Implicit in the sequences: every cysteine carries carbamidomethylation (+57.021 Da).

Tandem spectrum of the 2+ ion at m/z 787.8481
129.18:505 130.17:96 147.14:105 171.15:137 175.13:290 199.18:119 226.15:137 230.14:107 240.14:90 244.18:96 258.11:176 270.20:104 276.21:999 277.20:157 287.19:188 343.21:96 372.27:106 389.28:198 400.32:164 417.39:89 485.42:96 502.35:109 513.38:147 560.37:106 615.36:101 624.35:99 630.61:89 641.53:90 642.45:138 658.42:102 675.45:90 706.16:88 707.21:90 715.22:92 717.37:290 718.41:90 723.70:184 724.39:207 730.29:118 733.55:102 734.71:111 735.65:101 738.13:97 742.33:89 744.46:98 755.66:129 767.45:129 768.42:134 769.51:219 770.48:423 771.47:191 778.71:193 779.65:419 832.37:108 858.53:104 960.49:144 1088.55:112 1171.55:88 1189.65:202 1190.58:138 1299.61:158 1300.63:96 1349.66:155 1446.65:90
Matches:
* KPCTQQDYYDTR, 99%
Modified residues: only the fixed ones; Chemical formula: C66H99N19O24S; Monoisotopic mass: 1573.6831 Da; Explained intensity: 35%; Cleavages seen: 9 of 11; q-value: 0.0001; Protein match: MRH domain-containing protein (A0A913YPQ3); Order not shown by the fragments: Y8-D10
Explained peaks: 276.21 is y2, 175.13 is y1, 717.37 is y5, 1189.65 is y9, 1299.61 is b10, 1349.66 is y10, 960.49 is y7, 1190.58 is y9 M+1, 226.15 is b2, 1088.55 is y8, 832.37 is y6, 372.27 is b6^2, 858.53 is b7, 615.36 is b5, 1300.63 is b10 M+1, 718.41 is y5 M+1, 1446.65 is y11, 675.45 is y10^2, 1171.55 is y9-H2O

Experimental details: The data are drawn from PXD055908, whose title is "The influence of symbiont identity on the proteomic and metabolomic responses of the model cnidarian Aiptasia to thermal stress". The biological source of the sample is Exaiptasia diaphana. The protease here was trypsin. Fragment spectra were generated by HCD and measured on Orbitrap Fusion Lumos. The fragment scans are low resolution (about ±0.5 m/z).